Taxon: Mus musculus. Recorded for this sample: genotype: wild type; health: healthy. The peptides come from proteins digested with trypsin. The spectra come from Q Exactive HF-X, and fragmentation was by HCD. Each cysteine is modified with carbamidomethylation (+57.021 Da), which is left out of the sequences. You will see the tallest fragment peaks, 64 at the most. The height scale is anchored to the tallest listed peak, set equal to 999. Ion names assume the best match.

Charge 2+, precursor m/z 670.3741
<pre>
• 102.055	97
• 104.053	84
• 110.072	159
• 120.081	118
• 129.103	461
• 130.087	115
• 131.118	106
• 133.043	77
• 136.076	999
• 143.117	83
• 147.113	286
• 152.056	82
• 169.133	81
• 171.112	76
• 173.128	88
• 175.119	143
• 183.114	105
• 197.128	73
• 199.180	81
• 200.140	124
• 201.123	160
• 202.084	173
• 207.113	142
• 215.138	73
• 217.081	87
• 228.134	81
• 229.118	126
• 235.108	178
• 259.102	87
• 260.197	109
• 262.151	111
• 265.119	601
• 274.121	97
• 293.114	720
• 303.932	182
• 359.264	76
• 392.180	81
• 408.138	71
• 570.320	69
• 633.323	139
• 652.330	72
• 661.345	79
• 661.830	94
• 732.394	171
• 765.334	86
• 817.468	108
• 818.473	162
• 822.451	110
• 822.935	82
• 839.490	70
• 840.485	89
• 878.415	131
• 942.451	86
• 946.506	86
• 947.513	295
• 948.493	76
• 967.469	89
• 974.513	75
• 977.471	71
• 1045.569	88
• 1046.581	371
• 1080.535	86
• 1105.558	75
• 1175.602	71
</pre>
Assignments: 129.103 y1-18, 147.113 y1, 201.123 b2, 110.072 H immonium, 130.087 y1-17, 260.197 y2, 183.114 b2-18, 102.055 E immonium, 173.128 a2, 1080.535 b11, 104.053 M immonium, 570.320 y11^2
Possible identities:
* VTGEVHIGGVMLK, 0.90
Formula: C59H102N16O17S; Monoisotopic mass: 1338.7330 Da; Error: +0.5 ppm; Matched intensity: 19%; Cleavages seen: 3 of 12; From protein: Fermitin family homolog 2 (Fermt2, Q8CIB5); Stretches of unproven order: V1-T2, G3-M11